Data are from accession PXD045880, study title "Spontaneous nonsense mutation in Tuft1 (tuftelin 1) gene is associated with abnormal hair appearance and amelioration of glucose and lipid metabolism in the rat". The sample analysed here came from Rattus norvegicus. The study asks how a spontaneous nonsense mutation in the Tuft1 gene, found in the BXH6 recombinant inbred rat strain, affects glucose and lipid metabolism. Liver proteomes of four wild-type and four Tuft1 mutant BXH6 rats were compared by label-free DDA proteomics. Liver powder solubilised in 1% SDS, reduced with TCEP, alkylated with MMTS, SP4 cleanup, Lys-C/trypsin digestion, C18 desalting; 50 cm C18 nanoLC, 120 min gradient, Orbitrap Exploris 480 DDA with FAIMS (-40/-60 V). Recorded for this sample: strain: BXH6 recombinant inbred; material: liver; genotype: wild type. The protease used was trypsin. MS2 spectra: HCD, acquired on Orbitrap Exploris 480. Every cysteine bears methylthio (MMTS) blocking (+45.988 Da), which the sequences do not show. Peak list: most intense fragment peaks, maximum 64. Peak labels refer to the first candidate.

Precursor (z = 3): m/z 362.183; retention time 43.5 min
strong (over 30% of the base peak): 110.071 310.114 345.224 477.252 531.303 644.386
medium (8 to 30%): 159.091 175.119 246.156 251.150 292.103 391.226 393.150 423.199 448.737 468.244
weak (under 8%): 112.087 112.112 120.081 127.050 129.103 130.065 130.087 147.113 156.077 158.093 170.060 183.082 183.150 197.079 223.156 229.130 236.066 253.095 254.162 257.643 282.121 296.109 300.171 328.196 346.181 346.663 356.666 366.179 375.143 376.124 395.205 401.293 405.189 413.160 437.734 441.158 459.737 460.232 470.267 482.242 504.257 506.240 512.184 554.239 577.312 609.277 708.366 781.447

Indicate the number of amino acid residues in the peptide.
9 residues in total.

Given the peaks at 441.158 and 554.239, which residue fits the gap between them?
Here the gap is 113.081, a match for leucine or isoleucine (L/I) with its residue mass of 113.084.

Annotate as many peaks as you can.
y4 at 531.30; y5 at 644.39; internal GDH at 310.11; y3 at 345.22; immonium H at 110.07; y8^2 at 477.25; y1 at 175.12; y6^2 at 391.23; y2 at 246.16; immonium W at 159.09; y8-18^2 at 468.24; internal GDHL at 423.20; internal HL at 251.15; y7^2 at 448.74; internal DH at 253.10; a4 at 413.16; y2-17 at 229.13; internal HL-28 at 223.16; b4 at 441.16; y4-17^2 at 257.64; y1-17 at 158.09; y3-17 at 328.20; internal LW at 300.17; b5 at 554.24; y6 at 781.45; immonium R-17 at 112.09; internal DHL at 366.18

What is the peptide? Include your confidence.
MGDHLWVAR (99%)

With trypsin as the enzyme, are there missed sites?
Missed sites: 0.

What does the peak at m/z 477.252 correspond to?
The signal at m/z 477.252 corresponds to y8^2, namely the last 8 residues (GDHLWVAR), charge 2+.

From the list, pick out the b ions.
b4 and b5.